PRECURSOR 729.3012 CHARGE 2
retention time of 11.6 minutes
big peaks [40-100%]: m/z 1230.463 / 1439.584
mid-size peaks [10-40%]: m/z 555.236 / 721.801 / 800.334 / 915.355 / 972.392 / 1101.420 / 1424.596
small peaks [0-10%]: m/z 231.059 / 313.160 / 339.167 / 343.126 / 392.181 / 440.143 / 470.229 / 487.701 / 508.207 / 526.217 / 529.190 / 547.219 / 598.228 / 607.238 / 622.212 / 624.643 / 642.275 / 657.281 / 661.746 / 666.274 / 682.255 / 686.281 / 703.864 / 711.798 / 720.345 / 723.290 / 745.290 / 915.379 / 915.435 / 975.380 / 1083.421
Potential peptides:
  QVEEGDSGTYGC[+57.0215]R [0.99]
Modifications: carbamidomethylation on C12; Molecular formula: C57H88N18O25S; Theoretical neutral mass: 1456.5889 Da; Precursor mass error: -0.7 ppm; Matched intensity: 42%; Bonds covered: 7 of 12; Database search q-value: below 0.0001; Measured neutral mass: 1456.588 Da; Stretches of unproven order: Q1-V2, G8-T9, Y10-R13
Peak labels: 555.24 -> y4, 800.33 -> y7, 915.36 -> y8, 972.39 -> y9, 1101.42 -> y10, 1230.46 -> y11, 745.29 -> b7, 1083.42 -> y10-18, 339.17 -> b3-18, 526.22 -> b5-17

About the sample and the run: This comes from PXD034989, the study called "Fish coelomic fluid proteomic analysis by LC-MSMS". The digesting enzyme was trypsin. Run on timsTOF Pro.